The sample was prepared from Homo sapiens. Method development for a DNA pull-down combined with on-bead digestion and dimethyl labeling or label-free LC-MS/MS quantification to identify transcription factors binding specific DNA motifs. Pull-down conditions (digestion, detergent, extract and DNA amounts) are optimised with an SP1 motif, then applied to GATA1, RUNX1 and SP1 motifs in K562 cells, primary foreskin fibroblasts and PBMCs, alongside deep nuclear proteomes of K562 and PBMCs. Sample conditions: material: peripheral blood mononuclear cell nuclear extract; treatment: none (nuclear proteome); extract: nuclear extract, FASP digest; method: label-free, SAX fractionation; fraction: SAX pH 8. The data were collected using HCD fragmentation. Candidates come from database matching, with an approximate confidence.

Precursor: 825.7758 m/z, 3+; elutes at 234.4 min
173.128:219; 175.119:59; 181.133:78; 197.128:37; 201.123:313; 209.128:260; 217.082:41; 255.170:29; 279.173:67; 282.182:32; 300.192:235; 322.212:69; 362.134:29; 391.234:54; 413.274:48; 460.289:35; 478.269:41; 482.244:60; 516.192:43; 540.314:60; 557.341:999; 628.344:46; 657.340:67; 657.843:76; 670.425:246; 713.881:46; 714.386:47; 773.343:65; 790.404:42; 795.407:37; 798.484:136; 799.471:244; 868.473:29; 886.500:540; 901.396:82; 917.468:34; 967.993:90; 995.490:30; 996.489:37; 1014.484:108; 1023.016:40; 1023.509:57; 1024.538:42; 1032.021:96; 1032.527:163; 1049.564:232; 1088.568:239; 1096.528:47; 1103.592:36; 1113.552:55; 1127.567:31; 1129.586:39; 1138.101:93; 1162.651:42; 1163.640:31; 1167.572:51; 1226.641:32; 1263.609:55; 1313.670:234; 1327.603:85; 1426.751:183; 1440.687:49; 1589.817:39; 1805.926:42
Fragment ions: 175.119 = y1 +R | 460.289 = y4 +ALT | 557.341 = y5 +P | 279.173 = y5^2 | 670.425 = y6 +I | 799.471 = y7 +E | 886.500 = y8 +S | 1049.564 = y9 +Y | 1162.651 = y10 +L | 917.468 = y16^2 | 967.993 = y17^2 +T | 1032.021 = y18^2 +Q | 1088.568 = y19^2 +L | 1138.101 = y20^2 +V | 201.123 = b2 +SL | 300.192 = b3 +V | 413.274 = b4 +L | 798.484 = b7 +QTR | 1313.670 = b12 | 657.340 = b12^2 | 1426.751 = b13 +L | 713.881 = b13^2 | 1589.817 = b14 +Y | 795.407 = b14^2 | 540.314 = y5-NH3 | 1032.527 = y9-NH3 | 1023.016 = y18-H2O^2 | 1023.509 = y18-NH3^2 | 1129.586 = y20-NH3^2 | 282.182 = b3-H2O | 391.234 = b7-NH3^2 | 173.128 = a2 | 217.082 = internal ES | 516.192 = internal PESSD | 657.843 = b12^2 13C | 714.386 = b13^2 13C
Match: SLVLQTRPESSDLYSEIPALTR, probability 99%
Mods: none | Calculated mass: 2474.3017 Da | Matched intensity: 77% | Protein: FH1/FH2 domain-containing protein 1 (FHOD1, Q9Y613) | Observed mass: 2474.306 Da | Order not shown by the fragments: S1-L2, P8-D12, A19-T21